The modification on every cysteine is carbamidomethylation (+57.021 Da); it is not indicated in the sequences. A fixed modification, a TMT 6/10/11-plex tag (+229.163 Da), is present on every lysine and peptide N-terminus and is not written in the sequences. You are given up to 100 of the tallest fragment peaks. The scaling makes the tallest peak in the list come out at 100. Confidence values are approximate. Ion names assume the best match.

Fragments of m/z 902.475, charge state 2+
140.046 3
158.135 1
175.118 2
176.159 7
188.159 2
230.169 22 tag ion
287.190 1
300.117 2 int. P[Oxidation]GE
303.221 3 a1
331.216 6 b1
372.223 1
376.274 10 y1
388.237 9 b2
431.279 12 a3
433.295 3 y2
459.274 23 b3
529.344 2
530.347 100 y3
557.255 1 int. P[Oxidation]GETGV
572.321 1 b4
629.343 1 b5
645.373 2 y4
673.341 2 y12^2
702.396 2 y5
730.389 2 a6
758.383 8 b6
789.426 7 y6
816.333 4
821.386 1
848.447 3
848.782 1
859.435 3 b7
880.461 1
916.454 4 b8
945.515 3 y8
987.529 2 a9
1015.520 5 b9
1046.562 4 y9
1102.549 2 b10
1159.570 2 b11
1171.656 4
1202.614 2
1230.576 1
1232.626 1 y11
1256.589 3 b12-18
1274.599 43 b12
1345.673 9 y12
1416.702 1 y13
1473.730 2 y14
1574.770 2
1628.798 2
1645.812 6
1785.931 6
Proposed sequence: TGAP[Oxidation]GETGVSGDPGK, 90%
Modifications: oxidation on P4
Molecular formula: C70[13C]8H128N18[15N]2O28
Monoisotopic mass: 1802.9416 Da
Matched intensity: 85%
Bond coverage: 14 of 14
Neutral mass: 1802.935 Da

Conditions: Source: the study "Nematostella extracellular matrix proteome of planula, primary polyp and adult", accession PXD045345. This one is from Nematostella vectensis. The sample: material: decellularized mesoglea (extracellular matrix). The peptides come from proteins digested with trypsin. MS/MS acquired on Q Exactive.